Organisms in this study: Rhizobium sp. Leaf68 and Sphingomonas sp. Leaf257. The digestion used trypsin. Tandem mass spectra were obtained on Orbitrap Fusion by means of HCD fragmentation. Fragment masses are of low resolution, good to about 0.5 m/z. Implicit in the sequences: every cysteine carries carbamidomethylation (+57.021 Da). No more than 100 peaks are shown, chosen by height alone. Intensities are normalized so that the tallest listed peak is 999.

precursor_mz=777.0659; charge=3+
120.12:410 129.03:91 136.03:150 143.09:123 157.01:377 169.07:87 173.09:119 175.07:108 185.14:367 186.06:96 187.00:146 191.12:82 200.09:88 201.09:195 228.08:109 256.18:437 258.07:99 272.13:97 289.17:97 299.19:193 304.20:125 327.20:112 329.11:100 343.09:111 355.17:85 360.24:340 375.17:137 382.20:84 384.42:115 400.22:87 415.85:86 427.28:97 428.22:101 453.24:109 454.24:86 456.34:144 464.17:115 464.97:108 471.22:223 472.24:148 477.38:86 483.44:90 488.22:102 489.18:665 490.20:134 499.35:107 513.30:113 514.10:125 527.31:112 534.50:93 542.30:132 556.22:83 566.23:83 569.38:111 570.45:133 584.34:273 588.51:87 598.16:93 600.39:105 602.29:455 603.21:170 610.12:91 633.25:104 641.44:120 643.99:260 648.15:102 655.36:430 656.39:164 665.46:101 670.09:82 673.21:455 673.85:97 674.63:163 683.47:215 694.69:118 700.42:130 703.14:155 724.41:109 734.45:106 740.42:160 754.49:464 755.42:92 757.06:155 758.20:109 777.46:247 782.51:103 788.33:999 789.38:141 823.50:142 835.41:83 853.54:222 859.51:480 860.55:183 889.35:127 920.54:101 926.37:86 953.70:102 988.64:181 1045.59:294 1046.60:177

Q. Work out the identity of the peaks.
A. 175.07 y1 +R, 289.17 y2 +N, 360.24 y3 +A, 489.18 y4 +E, 602.29 y5 +I, 673.21 y6 +A, 788.33 y7 +D, 859.51 y8 +A, 988.64 y9 +E, 1045.59 y10 +G, 185.14 b2 +AL, 256.18 b3 +A, 327.20 b4 +A, 456.34 b5 +E, 513.30 b6 +G, 584.34 b7 +A, 655.36 b8 +A, 754.49 b9 +V, 853.54 b10 +V, 569.38 b13++ +LNG, 157.01 a2 or y1-H2O, 120.12 immonium F, 490.20 y4 isotope, 603.21 y5 isotope, 656.39 b8 isotope, 755.42 b9 isotope, 789.38 y7 isotope, 860.55 y8 isotope, 1046.60 y10 isotope

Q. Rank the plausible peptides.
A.
#1 ALAAEGAAVVLNGFGEADAIEANR [0.99]

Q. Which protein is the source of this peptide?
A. 3-hydroxybutyrate dehydrogenase (N4G62_07675, A0ABU5LQA6, Sphingomonas sanguinis), residues 24 to 47.

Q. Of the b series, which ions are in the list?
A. b2, b3, b4, b5, b6, b7, b8, b9, b10 and b13.